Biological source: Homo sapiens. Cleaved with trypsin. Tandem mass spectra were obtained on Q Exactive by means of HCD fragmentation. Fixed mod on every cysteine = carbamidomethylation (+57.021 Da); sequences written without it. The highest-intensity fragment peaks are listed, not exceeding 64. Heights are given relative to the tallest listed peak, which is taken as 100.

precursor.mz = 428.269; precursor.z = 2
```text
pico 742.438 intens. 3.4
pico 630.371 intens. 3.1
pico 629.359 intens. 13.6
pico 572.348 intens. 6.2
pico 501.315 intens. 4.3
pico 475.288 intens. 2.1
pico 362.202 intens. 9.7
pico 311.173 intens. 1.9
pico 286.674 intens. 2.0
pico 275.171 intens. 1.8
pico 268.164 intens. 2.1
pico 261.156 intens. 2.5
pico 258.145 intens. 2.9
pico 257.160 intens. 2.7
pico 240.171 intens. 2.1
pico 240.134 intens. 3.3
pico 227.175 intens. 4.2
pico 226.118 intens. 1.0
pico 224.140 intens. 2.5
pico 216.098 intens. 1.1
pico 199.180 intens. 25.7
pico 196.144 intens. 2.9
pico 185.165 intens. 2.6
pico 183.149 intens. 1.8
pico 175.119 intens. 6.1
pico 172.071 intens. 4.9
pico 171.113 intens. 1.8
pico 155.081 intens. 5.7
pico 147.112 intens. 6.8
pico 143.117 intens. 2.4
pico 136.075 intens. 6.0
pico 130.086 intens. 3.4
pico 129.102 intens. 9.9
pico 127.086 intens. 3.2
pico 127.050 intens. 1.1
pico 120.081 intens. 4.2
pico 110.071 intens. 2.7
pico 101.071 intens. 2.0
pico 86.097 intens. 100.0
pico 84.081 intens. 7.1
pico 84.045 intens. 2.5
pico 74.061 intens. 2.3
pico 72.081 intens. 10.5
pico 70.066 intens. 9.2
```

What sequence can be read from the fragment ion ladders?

The uncharged mass of the precursor at m/z 428.269 (2+) is 854.523 Da.

y fragments, read from the C-terminus, starting with one water and one proton (19.018):
y1 147.112: +128.094 = K
y2 275.171: +128.059 = Q
y3 362.202: +87.031 = S
y4 475.288: +113.086 = L/I
y6 629.359: +154.071 = perhaps G + P (order unknown)
y7 742.438: +113.079 = L/I
Remaining mass between the last y ion and MH+: 113.09 = L/I

What the steps support is LL<154.071>LSQK; they leave the rest open. Leu and Ile weigh the same, so both are written L.

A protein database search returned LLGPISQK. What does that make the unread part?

154.071 = GP (calculated 154.074)
The whole peptide comes to 854.523 Da, against 854.523 measured.

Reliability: firm, 99%
Fragment matches: 70.066 imm. P | 84.045 imm. Q-NH3 | 84.081 imm. K-NH3 | 86.097 imm. L/I | 101.071 imm. Q | 127.086 internal GP-CO | 129.102 y1-H2O | 130.086 y1-NH3 | 143.117 internal LG-CO | 147.112 y1 | 155.081 internal GP | 171.113 internal LG | 199.180 a2 | 216.098 internal SQ | 227.175 b2 | 257.160 y2-H2O | 258.145 y2-NH3 | 268.164 internal LGP | 275.171 y2 | 286.674 y5++ | 362.202 y3 | 475.288 y4 | 629.359 y6 | 742.438 y7